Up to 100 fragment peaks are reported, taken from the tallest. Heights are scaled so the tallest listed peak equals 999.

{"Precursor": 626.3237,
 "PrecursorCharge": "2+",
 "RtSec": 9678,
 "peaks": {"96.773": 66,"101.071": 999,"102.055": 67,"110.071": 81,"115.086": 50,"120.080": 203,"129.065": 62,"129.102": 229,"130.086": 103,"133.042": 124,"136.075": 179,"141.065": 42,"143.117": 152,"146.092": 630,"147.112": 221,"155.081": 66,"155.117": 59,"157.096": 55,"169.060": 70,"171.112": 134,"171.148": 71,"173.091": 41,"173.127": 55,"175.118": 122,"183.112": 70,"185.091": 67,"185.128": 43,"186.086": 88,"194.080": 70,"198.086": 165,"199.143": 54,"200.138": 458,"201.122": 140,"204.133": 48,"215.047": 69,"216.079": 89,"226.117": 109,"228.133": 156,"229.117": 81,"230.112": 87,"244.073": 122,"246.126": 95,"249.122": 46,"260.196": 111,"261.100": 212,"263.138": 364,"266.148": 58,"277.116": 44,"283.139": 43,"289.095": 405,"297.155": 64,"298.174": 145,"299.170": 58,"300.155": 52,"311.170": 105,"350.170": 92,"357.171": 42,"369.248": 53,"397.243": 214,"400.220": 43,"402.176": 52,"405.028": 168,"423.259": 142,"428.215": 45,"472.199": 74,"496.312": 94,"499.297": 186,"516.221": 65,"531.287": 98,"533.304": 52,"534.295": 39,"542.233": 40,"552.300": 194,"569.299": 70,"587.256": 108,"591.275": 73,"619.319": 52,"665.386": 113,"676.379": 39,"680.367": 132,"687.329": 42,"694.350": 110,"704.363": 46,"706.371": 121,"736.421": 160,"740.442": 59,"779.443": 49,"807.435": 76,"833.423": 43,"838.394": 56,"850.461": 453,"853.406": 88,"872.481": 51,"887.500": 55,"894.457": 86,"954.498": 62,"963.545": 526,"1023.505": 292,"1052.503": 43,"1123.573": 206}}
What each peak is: a1 = 101.071 | imm. E = 102.055 | b1 = 129.065 | y1-H2O = 129.102 | y1-NH3 = 130.086 | imm. C(cam) = 133.042 | imm. Y = 136.075 | y1 = 147.112 | y2 = 260.196 | a2 = 261.100 | b2 = 289.095 | LNA internal = 299.170 | b3 = 402.176 | y3 = 423.259 | NAIE internal = 428.215 | b4 = 516.221 | y4-H2O = 534.295 | y4 = 552.300 | b5 = 587.256 | y5 = 665.386 | y6 = 736.421 | y7 = 850.461 | y8 = 963.545 | y9 = 1123.573
Best match: [Carbamidomethyl]-AC[Carbamidomethyl]LNAIEYLK (probable, 90%)
PTMs: carbamidomethylation on the N-terminus and carbamidomethylation on C2; Chemical formula: C55H90N14O17S; Mass error: -0.0 ppm; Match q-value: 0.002; Precursor neutral mass: 1250.633 Da; Order not fixed by the main ion series: none

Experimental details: Enzyme used for proteolysis: trypsin. The instrument was Q Exactive, and the fragmentation method was HCD.